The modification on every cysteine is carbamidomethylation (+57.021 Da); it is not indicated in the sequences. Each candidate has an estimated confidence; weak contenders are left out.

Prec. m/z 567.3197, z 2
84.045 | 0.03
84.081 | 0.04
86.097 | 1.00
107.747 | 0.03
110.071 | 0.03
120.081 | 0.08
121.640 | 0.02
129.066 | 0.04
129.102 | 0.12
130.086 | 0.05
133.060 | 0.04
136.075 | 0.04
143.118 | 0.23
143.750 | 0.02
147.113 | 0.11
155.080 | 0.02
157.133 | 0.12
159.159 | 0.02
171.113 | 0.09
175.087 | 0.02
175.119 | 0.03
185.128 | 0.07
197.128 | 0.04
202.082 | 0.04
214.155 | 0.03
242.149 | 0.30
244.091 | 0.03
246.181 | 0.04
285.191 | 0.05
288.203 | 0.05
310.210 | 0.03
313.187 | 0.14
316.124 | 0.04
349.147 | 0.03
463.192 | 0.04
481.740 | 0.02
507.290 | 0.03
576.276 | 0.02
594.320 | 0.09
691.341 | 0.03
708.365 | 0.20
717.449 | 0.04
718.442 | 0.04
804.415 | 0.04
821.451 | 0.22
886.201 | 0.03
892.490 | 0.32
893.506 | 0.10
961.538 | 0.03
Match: AGIALNSNFVK, very strong, 99%
Precursor mass error: +0.7 ppm | Share of listed intensity explained: 81% | Backbone bonds with an ion: 8 of 10 | Taxon: Aspergillus brasiliensis
Interpreted peaks: 84.08 (imm K-NH3), 86.10 (imm L/I), 120.08 (imm F), 129.07 (b2+), 129.10 (y1-H2O+), 130.09 (y1-NH3+), 143.12 (internal-GI-CO), 147.11 (y1+), 157.13 (internal-IA-CO), 171.11 (internal-GI), 185.13 (internal-IA), 202.08 (internal-NS), 214.16 (a3+), 242.15 (b3+), 246.18 (y2+), 285.19 (a4+), 313.19 (b4+), 316.12 (internal-NSN), 463.19 (internal-NSNF), 507.29 (y4+), 594.32 (y5+), 691.34 (y6-NH3+), 708.37 (y6+), 821.45 (y7+), 892.49 (y8+)

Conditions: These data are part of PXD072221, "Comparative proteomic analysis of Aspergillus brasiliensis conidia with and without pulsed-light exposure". The biological material was derived from Aspergillus brasiliensis CBS 101740. Conditions of this sample: strain: CBS 101740; material: conidia; treatment: pulsed light; dose: 1.24 J/cm2. Peptides were generated by digestion with trypsin. Analysis was carried out on Q Exactive HF.